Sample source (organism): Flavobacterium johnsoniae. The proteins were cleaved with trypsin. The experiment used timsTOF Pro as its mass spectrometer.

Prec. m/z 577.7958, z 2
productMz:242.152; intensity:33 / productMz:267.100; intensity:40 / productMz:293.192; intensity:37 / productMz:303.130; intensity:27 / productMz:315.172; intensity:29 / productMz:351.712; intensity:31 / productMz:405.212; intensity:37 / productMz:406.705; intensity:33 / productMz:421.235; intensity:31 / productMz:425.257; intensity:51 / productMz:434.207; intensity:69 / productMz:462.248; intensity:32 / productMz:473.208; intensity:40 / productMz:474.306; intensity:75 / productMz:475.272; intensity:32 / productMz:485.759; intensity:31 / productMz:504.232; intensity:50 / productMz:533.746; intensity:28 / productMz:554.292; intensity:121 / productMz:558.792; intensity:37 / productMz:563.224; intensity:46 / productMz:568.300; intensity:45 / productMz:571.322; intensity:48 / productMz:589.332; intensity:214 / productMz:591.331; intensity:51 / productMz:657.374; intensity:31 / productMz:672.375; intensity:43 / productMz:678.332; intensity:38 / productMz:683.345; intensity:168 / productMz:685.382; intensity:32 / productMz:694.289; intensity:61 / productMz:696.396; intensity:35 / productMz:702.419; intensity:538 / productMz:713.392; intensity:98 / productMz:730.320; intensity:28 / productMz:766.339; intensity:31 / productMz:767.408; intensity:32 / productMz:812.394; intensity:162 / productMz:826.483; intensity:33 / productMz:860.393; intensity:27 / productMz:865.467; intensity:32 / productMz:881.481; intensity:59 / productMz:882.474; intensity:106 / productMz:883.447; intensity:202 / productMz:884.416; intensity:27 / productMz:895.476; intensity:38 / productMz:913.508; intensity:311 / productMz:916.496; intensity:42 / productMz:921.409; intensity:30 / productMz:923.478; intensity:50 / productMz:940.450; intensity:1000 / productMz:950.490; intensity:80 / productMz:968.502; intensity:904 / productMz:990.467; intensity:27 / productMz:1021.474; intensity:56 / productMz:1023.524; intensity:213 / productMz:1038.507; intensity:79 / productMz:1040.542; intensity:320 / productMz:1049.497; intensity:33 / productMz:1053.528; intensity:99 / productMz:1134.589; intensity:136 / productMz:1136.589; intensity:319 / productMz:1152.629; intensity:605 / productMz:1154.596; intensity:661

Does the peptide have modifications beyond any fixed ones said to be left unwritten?
No reportable modification.

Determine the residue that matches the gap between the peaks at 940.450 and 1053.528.
The spacing comes out at 113.078. That corresponds to leucine or isoleucine (L/I), residue mass 113.084.

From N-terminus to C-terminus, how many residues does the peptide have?
10 residues.

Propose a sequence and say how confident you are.
1) TLGAEEEHLR [firm, 99%]

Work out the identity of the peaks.
y6²⁺ 406.705 | y3 425.257 | y5 683.345 | b7 730.320 | y6 812.394 | y8 940.450 | y9 1053.528

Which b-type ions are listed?
b7.

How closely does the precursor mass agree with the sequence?
Error +3.7 ppm vs. calculated m/z 577.7937.

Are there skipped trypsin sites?
None.